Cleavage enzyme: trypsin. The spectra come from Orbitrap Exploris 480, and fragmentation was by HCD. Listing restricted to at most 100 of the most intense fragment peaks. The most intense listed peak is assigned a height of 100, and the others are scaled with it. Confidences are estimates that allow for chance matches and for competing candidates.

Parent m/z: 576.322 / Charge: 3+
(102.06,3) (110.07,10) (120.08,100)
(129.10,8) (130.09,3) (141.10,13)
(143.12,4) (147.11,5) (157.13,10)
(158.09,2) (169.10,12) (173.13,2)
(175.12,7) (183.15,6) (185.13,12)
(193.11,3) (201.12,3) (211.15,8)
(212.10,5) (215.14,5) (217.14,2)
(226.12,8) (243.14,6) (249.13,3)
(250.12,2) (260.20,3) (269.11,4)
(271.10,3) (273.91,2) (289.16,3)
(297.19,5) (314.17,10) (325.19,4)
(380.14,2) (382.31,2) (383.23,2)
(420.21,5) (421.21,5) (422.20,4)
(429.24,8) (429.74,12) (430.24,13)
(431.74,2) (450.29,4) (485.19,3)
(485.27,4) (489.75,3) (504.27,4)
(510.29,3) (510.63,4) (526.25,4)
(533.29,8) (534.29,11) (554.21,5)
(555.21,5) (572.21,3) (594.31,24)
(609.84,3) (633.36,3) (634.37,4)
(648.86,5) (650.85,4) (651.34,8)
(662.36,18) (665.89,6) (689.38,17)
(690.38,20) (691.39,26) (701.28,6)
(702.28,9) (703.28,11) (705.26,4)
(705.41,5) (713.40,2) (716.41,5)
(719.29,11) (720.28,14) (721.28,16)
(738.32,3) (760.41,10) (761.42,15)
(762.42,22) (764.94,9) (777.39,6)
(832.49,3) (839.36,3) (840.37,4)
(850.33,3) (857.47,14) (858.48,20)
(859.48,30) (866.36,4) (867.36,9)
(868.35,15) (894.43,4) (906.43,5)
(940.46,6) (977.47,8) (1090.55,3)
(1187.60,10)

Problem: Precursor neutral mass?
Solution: 1725.944 Da, obtained as 3 × (m/z − 1.00728).

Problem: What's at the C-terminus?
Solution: Lysine, written K.

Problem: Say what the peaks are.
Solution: immonium E = 102.06, immonium F = 120.08, y1-H2O = 129.10, y1-NH3 = 130.09, y1 = 147.11, a2 = 157.13, b2 = 185.13, y3-NH3++ = 217.14, b3 = 314.17, y3 = 450.29, internal PLAED = 526.25, y10++ = 594.31, y11++ = 650.85, y5 = 662.36, y6 = 777.39, y7 = 906.43, y8 = 977.47, y9 = 1090.55, y10 = 1187.60

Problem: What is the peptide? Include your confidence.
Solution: LAELLPLAEDPDFRK
Chance of being right: 99%
Probable second peptide in the scan: HMESSFFPAGVIMNR (3+), giving y1 = 175.12, b2 = 269.11, y2 = 289.16, y3 = 420.21, b4 = 485.19, y4 = 533.29, b5 = 572.21, y6 = 689.38, b6 = 719.29, y7 = 760.41, y8 = 857.47